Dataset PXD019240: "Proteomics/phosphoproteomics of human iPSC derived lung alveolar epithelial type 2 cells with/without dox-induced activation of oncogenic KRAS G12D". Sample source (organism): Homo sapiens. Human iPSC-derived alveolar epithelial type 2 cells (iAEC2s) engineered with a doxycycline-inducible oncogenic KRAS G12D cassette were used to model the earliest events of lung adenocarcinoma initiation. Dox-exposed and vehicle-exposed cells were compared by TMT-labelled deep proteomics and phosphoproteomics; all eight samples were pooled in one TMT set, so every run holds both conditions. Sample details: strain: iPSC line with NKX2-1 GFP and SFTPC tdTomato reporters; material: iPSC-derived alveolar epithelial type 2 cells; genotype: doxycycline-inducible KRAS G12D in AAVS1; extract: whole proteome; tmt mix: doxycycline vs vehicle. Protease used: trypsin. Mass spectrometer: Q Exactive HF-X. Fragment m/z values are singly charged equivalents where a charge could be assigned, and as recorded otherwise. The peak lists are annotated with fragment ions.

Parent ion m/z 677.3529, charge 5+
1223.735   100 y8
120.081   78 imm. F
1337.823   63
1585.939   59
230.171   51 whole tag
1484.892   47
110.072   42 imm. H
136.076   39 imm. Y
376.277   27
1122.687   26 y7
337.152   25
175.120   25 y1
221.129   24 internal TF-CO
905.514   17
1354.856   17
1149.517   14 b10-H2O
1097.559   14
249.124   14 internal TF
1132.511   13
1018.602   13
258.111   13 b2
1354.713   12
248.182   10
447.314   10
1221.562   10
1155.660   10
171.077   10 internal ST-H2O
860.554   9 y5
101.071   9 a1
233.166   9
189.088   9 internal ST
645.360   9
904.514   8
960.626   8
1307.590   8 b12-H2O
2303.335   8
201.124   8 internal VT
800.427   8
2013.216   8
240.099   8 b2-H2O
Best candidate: QELEQHSVDTASTSDAVTFITYVQSLK(+229.16)R (low)
Observed mass: 3381.728 Da